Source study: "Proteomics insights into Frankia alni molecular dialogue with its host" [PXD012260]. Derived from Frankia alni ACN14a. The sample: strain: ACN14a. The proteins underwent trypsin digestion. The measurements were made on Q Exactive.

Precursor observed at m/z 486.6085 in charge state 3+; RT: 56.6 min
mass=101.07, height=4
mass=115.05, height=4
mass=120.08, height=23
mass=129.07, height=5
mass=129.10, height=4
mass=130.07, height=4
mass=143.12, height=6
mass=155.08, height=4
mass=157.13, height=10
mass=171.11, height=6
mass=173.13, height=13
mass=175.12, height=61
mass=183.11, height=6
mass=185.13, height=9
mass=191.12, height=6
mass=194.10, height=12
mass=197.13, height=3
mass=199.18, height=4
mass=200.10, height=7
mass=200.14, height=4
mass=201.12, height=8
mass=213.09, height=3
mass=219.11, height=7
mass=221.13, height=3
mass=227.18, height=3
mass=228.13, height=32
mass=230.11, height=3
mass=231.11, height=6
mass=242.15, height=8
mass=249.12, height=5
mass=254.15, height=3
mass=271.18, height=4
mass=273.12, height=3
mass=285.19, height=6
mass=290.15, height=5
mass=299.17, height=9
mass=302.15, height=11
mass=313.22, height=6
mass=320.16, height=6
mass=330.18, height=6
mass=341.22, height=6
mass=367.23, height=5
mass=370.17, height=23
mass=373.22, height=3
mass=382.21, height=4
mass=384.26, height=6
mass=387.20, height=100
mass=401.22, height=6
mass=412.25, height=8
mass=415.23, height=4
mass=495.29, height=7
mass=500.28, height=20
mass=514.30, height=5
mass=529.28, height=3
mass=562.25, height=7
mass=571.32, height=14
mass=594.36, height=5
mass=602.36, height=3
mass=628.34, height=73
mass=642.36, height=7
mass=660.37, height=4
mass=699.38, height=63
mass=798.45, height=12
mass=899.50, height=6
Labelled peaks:
175.12 y1
290.15 y2
387.20 y3
194.10 y3++
500.28 y4
571.32 y5
628.34 y6
699.38 y7
798.45 y8
899.50 y9
115.05 b2
228.13 b3
341.22 b4
412.25 b5
660.37 b7
273.12 y2-NH3
370.17 y3-NH3
642.36 b7-H2O
200.14 a3
313.22 a4
384.26 a5
101.07 int AG-CO
129.07 int AG
143.12 int GL-CO
157.13 int LA-CO
171.11 int GL
173.13 int TV-CO
183.11 int TV-H2O
185.13 int LA
191.12 int AF-CO
199.18 int LL-CO
200.10 int AGA
201.12 int TV
213.09 int PD
219.11 int AF
221.13 int FT-CO
227.18 int LL
231.11 int FT-H2O
242.15 int GAI
249.12 int FT
299.17 int VAGA
302.15 int AFT-H2O
320.16 int AFT
120.08 imm(F)
Top hit: GGLLAFTVAGAIPDR - 99%
Mods: none
Molecular formula: C66H108N18O19
Error: -0.1 ppm
Bonds covered: 13 of 14
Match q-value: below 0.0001
Species: Frankia alni